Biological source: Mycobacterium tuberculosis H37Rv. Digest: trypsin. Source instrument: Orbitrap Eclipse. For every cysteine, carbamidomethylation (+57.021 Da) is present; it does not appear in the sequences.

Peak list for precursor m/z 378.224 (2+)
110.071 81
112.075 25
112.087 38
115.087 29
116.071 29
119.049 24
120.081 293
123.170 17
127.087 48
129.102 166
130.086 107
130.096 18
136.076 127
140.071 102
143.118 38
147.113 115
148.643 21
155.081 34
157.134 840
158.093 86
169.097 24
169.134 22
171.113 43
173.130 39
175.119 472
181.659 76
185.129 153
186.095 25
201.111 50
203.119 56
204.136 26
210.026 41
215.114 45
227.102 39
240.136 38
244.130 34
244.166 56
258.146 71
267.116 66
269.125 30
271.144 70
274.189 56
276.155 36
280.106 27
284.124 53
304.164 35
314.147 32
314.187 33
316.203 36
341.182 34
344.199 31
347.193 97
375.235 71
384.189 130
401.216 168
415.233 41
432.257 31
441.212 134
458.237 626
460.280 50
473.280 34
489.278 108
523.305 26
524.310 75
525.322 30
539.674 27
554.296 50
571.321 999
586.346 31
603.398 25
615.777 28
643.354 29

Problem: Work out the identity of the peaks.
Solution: 112.087 (immonium R-NH3) | 127.087 (internal GP-CO) | 143.118 (internal LG-CO) | 155.081 (internal GP) | 157.134 (a2) | 158.093 (y1-NH3) | 171.113 (internal LG) | 175.119 (y1) | 185.129 (b2) | 227.102 (internal PE) | 284.124 (internal GPE) | 304.164 (y2) | 384.189 (y3-NH3) | 401.216 (y3) | 441.212 (y4-NH3) | 458.237 (y4) | 554.296 (y5-NH3) | 571.321 (y5)

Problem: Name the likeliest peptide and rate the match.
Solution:
1. AILGPER (0.98)

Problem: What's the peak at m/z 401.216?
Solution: The ion y3 gives the peak at m/z 401.216; it corresponds to the last 3 residues (PER), charge 1+.

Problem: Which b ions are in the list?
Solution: b2.